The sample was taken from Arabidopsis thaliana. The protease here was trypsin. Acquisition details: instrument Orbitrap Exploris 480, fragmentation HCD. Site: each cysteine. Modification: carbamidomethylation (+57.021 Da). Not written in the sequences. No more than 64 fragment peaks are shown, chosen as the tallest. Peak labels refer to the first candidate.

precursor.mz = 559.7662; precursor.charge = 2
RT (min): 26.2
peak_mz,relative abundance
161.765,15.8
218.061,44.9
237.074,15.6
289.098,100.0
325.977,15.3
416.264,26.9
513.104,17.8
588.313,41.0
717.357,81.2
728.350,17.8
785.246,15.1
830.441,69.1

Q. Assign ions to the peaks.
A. 416.264 y3 +QIR; 588.313 y5 +GD; 717.357 y6 +E; 830.441 y7 +L; 218.061 b2 +CG; 289.098 b3 +A

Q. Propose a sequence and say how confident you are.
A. CGALEGDQIR (99%)

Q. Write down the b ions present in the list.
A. b2 and b3.

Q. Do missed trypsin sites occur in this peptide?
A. Missed sites: 0.